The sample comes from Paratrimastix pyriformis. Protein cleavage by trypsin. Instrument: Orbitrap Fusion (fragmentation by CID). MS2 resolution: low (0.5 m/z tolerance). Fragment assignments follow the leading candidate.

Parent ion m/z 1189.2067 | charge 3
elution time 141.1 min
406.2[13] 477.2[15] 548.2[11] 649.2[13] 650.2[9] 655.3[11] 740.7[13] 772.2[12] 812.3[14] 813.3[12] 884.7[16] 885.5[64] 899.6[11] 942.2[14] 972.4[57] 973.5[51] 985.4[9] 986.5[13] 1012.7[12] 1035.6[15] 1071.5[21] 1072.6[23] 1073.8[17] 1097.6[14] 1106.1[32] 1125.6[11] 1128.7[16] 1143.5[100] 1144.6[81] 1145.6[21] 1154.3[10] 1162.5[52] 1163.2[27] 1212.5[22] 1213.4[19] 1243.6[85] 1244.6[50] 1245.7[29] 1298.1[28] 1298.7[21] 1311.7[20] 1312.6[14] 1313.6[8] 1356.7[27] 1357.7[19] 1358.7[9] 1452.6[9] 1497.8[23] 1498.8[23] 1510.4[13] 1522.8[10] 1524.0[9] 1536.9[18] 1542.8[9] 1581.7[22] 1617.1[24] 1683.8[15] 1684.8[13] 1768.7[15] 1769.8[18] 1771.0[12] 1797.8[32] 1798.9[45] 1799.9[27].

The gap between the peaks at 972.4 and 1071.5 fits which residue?
Here the gap is 99.1, a match for valine (V) with its residue mass of 99.1.

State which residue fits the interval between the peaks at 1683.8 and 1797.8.
They sit 114.0 apart, and that matches asparagine (N) (residue mass 114.0).

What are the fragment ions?
y3 +AC[Carbamidomethyl]R 406.2
y4 +A 477.2
y5 +A 548.2
y7 +YT 812.3
y8 +C[Carbamidomethyl] 972.4
y9 +V 1071.5
y11 +GD 1243.6
y12 +L 1356.7
y13 +W 1542.8
y13++ 772.2
y15 +PE 1768.7
y16++ +N 942.2
b6 985.4
b7 +S 1072.6
b8 +A 1143.5
b10 +PA 1311.7
b12 +SV 1497.8
b14 +DA 1683.8
b15 +N 1797.8
b15++ 899.6
b17++ +PE 1012.7
b19++ +WL 1162.5
b8-H2O 1125.6
b8 M+1 1144.6
y11 M+1 1244.6
b10 M+1 1312.6
y12 M+1 1357.7
b12 M+1 1498.8
b14 M+1 1684.8

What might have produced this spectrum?
[TMT6plex]-YQGFMESAPASVDANPEWLGDVC[Carbamidomethyl]YTAAAC[Carbamidomethyl]R 0.99

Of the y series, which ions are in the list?
y3, y4, y5, y7, y8, y9, y11, y12, y13, y15 and y16.

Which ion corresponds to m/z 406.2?
The m/z 406.2 peak is y3, meaning the last 3 residues (ACR), charge 1+.

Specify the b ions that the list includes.
b6, b7, b8, b10, b12, b14, b15, b17 and b19.